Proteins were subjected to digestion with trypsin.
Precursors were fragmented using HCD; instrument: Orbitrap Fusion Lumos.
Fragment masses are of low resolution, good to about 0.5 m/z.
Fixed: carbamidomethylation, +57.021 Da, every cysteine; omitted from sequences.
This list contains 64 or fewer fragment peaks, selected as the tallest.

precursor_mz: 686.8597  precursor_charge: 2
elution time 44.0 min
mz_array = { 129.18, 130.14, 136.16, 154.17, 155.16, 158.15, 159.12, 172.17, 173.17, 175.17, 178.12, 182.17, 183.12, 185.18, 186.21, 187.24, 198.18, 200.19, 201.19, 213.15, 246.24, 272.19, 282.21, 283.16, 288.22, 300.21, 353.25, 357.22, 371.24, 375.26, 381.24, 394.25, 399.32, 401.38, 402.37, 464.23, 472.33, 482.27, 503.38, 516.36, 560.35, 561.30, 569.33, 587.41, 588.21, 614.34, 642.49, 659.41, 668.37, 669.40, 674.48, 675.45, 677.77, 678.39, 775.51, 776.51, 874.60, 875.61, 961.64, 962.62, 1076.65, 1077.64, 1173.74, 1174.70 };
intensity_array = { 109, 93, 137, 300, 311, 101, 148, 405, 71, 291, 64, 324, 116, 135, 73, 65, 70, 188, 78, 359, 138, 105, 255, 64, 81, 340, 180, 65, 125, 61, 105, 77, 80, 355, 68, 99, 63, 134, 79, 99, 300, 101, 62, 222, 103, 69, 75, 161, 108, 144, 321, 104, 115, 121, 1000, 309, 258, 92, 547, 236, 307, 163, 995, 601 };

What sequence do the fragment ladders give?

In neutral form, the 2+ precursor at m/z 686.8597 has a mass of 1371.705 Da.

The y series is read from the C-terminus and starts from water plus a proton (19.018):
y1 175.17: +156.15 = R
y2 288.22: +113.05 = L/I
y3 401.38: +113.16 = L/I
y4 516.36: +114.98 = D
y5 587.41: +71.05 = A
y6 674.48: +87.07 = S
y7 775.51: +101.03 = T
y8 874.60: +99.09 = V
y9 961.64: +87.04 = S
y10 1076.65: +115.01 = D
y11 1173.74: +97.09 = P
From: last y ion; to: whole peptide (MH+); difference: 198.97 = a gap (could be A + K/Q, in either order)

Reading, N- to C-terminus: <gap 198.97>PDSVTSADLLR (unresolved stretches are given as masses). Any L could be I.

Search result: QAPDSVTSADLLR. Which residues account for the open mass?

QA accounts for the 198.97 gap (calc. 199.096).
The whole peptide comes to 1371.699 Da, against 1371.705 measured.

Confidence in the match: confident
Fragment ions: 775.51 y7; 1173.74 y11; 1174.70 y11 13C; 961.64 y9; 172.17 a2; 401.38 y3; 182.17 b2-H2O; 674.48 y6; 776.51 y7 13C; 1076.65 y10; 175.17 y1; 874.60 y8; 962.62 y9 13C; 587.41 y5; 200.19 b2; 1077.64 y10 13C; 482.27 b5-NH3; 677.77 parent-H2O^2; 675.45 y6 13C; 588.21 y5 13C; 158.15 y1-NH3; 516.36 y4; 875.61 y8 13C; 288.22 y2; 394.25 b4-H2O; 402.37 y3 13C; 472.33 y9-H2O^2; 569.33 y5-H2O